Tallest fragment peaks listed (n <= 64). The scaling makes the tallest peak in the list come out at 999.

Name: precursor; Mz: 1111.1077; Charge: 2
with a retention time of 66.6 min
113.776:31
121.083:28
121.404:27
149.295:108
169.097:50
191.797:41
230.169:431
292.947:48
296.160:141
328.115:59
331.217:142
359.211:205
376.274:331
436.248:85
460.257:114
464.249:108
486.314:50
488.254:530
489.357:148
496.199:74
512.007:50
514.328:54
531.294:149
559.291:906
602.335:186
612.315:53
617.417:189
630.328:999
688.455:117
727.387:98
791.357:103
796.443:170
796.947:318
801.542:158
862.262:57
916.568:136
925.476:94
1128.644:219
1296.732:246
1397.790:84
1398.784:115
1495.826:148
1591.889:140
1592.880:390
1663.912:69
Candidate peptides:
  (tmt)-EEAAPPTPAPDDLAQLK(tmt), probability 99%
Modified residues: a TMT 6/10/11-plex tag on the N-terminus and a TMT 6/10/11-plex tag on K17
Formula: C93[13C]8H163N21[15N]2O32
Calculated monoisotopic mass: 2220.2044 Da
Mass error: -1.6 ppm
Share of listed intensity explained: 84%
Bond coverage: 14 of 16
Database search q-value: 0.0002
Organism: Mus musculus
Assignments: {"int AP": 169.097, "intact tag": 230.169, "int PPT": 296.160, "int PDD": 328.115, "a1": 331.217, "b1": 359.211, "y1": 376.274, "a2": 460.257, "int PPTPA": 464.249, "b2": 488.254, "y2": 489.357, "int PAPDD": 496.199, "a3": 531.294, "b3": 559.291, "a4": 602.335, "b4-H2O": 612.315, "y3": 617.417, "b4": 630.328, "y4": 688.455, "b5": 727.387, "y13^2": 796.443, "y13^2+i": 796.947, "y5": 801.542, "y6": 916.568, "b7": 925.476, "y8": 1128.644, "y10": 1296.732, "y11": 1397.790, "y11+i": 1398.784, "y13": 1591.889}

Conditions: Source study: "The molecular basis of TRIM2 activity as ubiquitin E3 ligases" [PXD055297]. Species in the dataset: Homo sapiens and Mus musculus. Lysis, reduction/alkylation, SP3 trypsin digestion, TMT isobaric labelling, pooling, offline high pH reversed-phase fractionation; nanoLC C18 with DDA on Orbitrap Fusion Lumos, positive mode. Recorded for this sample: method: TMT isobaric labelling, high pH reversed-phase fractionation, nanoLC-MS/MS DDA; fraction: fraction 7. Proteins were subjected to digestion with trypsin. Fragmentation used: HCD.